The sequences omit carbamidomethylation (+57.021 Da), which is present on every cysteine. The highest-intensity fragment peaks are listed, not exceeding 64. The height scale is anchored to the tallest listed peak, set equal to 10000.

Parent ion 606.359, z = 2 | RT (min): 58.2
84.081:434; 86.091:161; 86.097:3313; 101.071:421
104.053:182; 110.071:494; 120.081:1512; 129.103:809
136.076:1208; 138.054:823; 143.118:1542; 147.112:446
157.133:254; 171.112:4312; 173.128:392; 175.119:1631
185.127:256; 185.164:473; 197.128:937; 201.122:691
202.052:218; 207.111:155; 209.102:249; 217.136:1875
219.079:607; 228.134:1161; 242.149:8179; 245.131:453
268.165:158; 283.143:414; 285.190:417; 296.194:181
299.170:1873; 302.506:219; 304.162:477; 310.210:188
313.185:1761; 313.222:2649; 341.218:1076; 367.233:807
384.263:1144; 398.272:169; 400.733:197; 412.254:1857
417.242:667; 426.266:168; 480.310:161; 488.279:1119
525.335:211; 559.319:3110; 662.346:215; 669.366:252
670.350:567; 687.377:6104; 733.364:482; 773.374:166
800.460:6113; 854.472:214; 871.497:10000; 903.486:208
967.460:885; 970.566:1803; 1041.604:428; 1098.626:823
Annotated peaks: 871.497 is y8, 242.149 is b3, 800.460 is y7, 687.377 is y6, 171.112 is b2, 86.097 is immonium L/I, 559.319 is y5, 313.222 is a4, 299.170 is int GAVA, 412.254 is b5, 970.566 is y9, 313.185 is int AIQ, 175.119 is y1, 143.118 is a2, 228.134 is int GAV, 384.263 is a5, 488.279 is y4, 341.218 is b4, 1098.626 is y11, 417.242 is y3, 670.350 is y6-NH3, 304.162 is y2, 1041.604 is y10, 101.071 is immonium Q, 185.127 is int AI, 157.133 is int AI-CO, 669.366 is y6-H2O, 854.472 is y8-NH3, 525.335 is b6, 400.733 is y7++
Assignment: LGAVAIQAAIER [99%]
PTMs: none
Calculated monoisotopic mass: 1210.7034 Da
Matched intensity: 79%
Backbone bonds with an ion: 11 of 11
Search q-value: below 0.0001
Organism: Nasonia vitripennis
Residues the ladder does not order: none

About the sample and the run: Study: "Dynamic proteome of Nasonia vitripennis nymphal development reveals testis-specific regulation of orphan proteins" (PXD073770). Species of origin: Nasonia vitripennis. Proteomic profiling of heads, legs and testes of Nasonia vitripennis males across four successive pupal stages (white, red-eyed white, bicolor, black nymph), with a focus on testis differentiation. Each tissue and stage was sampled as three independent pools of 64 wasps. Digestion of the proteins employed trypsin. Mass spectrometer: Q Exactive HF.